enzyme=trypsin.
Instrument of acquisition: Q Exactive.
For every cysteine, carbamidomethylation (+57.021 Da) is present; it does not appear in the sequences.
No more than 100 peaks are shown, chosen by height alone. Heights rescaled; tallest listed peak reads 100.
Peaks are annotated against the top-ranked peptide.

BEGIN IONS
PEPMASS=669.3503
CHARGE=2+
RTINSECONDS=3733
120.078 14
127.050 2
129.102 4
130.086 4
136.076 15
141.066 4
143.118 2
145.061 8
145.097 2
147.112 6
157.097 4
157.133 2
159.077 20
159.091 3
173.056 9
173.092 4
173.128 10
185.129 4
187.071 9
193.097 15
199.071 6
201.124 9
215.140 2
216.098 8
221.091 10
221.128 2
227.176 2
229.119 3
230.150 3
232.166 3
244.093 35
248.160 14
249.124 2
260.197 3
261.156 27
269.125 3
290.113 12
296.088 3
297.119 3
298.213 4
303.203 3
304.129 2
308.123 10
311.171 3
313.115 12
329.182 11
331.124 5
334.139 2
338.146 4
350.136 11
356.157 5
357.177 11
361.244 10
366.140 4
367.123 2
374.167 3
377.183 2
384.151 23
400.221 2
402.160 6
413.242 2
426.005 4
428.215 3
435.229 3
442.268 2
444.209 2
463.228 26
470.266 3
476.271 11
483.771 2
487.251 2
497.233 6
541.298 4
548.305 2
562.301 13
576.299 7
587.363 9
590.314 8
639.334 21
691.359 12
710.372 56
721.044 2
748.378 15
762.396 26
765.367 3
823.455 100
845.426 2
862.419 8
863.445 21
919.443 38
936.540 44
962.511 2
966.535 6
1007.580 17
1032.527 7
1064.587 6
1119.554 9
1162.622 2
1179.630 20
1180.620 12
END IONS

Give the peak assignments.
y1 +K (147.112) | y2 +T (248.160) | y3 +I (361.244) | y4 +D (476.271) | y5 +Y (639.334) | y6 +A (710.372) | y7 +L (823.455) | y8 +I (936.540) | y9 +A (1007.580) | y11 +N[+0.9840]G (1179.630) | y11 2+ (590.314) | b2 +SA (159.077) | b4 +N[+0.9840]G (331.124) | b5 +A (402.160) | y1-H2O (129.102) | y1-NH3 (130.086) | y2-H2O (230.150) | b2-H2O (141.066) | b4-H2O (313.115) | b5-H2O (384.151) | b6-H2O (497.233) | a5 (374.167) | int. N[+0.9840]G-CO (145.061) | int. AI-CO (157.133) | int. N[+0.9840]G (173.056) | int. AI (185.129) | int. AN[+0.9840] (187.071) | int. DI-CO (201.124) | int. IT (215.140) | int. IL (227.176) | int. DI (229.119) | int. AN[+0.9840]G (244.093) | int. AIL (298.213) | int. AYD (350.136) | int. N[+0.9840]GAI (357.177) | imm(Y) (136.076)

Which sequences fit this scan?
1. SAN[+0.9840]GAILAYDITK	almost certain